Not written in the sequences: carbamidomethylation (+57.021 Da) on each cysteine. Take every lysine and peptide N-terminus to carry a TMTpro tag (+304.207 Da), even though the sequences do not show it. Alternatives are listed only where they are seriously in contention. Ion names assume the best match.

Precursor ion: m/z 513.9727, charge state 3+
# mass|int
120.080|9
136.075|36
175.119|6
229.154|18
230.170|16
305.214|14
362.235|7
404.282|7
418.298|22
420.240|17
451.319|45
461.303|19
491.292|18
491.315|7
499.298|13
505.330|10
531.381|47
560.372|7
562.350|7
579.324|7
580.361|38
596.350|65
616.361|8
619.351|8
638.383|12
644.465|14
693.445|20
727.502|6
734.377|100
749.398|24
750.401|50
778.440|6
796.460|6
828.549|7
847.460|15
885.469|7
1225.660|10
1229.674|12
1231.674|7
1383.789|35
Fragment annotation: y_1 +K at 451.319; y_2 +E at 580.361; y_3 +L at 693.445; b_1 +W at 491.292; b_2 +Q at 619.351; b_3 +D at 734.377; b_4 +I at 847.460; y_2-H2O at 562.350; tag ion at 305.214
Ranking: {"WQDILEK": "possible", "WQDIIEK": "possible"}
The sequence fits with Ile and with Leu.
Likely also present: ILITTVPPNLR/3 at m/z 514.33, with y_1 at 175.119; y_4 at 499.298; b_2 at 531.381; y_5 at 596.350; b_3 at 644.465; y_7 at 796.460

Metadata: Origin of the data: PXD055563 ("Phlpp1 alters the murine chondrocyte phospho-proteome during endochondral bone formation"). Taxon: Mus musculus. The sample: material: chondrocytes; extract: total protein (unenriched); fraction: 10. enzyme=trypsin. The mass spectrometer was Orbitrap Fusion Lumos.